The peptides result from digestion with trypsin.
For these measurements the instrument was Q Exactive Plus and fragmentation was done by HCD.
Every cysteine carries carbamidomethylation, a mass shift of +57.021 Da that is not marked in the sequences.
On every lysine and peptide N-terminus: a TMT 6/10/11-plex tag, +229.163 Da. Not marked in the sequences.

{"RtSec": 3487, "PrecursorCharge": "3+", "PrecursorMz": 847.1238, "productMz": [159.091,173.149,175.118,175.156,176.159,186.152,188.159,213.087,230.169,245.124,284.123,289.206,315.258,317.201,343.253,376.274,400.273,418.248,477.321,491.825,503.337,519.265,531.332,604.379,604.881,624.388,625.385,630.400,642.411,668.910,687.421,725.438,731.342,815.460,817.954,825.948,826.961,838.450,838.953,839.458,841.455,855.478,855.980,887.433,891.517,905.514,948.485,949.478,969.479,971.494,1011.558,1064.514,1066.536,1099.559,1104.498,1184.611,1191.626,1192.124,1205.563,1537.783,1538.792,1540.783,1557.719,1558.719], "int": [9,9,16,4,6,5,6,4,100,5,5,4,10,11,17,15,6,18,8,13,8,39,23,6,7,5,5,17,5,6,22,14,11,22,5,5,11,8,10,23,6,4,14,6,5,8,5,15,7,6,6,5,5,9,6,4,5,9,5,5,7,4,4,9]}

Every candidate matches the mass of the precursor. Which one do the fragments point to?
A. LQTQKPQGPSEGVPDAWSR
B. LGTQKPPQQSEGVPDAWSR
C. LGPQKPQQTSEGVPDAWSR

Select C (LGPQKPQQTSEGVPDAWSR).

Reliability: 0.99
Fragment ions:
159.091: W immonium
175.118: y1
230.169: intact tag
245.124: y2-NH3
284.123: internal-PDA
315.258: a1
343.253: b1
400.273: b2
491.825: b5^2+
519.265: y4
604.379: b7^2+
604.881: b7^2+ isotope
625.385: b4
731.342: y6
826.961: b11^2+
841.455: precursor-NH3^3+
855.478: b12^2+
887.433: y8
949.478: y15-NH3^2+
1557.719: y14